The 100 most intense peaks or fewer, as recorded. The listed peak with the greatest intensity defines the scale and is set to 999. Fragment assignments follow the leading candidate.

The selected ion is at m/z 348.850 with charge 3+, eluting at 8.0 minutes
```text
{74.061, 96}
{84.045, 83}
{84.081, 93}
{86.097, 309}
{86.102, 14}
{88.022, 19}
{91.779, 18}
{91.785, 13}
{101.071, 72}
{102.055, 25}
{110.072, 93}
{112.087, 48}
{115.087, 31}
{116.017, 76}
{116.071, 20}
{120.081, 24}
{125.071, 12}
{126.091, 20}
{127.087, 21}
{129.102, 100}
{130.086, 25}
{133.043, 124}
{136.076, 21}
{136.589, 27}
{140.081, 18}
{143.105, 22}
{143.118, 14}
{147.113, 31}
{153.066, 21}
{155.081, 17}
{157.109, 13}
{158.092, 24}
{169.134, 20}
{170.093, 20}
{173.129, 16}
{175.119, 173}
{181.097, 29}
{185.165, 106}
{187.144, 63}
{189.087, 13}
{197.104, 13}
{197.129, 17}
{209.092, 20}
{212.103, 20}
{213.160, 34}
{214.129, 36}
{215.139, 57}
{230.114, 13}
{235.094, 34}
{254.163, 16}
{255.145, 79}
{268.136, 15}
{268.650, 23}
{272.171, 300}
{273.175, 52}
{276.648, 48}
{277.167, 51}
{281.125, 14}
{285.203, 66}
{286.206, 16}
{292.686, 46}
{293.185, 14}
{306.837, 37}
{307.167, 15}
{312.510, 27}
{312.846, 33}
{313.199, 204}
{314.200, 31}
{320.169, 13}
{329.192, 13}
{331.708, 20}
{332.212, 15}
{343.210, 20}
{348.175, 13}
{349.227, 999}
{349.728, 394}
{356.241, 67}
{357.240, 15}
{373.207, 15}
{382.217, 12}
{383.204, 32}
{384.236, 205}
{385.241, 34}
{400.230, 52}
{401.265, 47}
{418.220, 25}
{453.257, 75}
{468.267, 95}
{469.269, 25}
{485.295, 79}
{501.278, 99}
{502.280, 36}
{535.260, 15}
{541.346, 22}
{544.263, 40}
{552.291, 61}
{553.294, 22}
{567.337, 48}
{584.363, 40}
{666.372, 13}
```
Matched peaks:
74.061 immonium T
84.045 immonium Q-NH3
101.071 immonium Q
112.087 immonium R-NH3
133.043 immonium C(cam)
136.589 y2++
157.109 y1-H2O
158.092 y1-NH3
175.119 y1
197.104 b2-NH3
214.129 b2
254.163 y2-H2O
255.145 y2-NH3
272.171 y2
273.175 y2 iso1
285.203 a3
286.206 a3 iso1
313.199 b3
314.200 b3 iso1
356.241 a4
382.217 y3-H2O
383.204 y3-NH3
384.236 b4
385.241 b4 iso1
400.230 y3
501.278 y4
502.280 y4 iso1
544.263 b5
Sequence: RGVAC(cam)TQPR (confidence 99%)
Elemental formula: C41H73N17O13S
Protein match: ATP-dependent RNA helicase DHX15 (Dhx15, O35286)
Protein's organism: Mus musculus
Residues whose order the peaks leave open: R1-G2

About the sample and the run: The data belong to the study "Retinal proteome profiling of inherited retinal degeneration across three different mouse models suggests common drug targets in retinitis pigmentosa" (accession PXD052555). Biological source: Mus musculus. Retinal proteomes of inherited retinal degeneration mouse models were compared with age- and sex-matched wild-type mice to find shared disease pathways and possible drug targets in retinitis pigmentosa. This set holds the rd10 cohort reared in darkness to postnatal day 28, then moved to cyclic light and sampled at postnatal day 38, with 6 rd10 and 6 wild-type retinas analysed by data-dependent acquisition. Conditions of this sample: material: retina; genotype: wild type; health: healthy; time: postnatal day 38; setting: dark rearing to postnatal day 28, then cyclic light rearing for 9 days; sex: male. The peptides result from digestion with trypsin. Peptides were fragmented with HCD and the spectra were recorded on Q Exactive.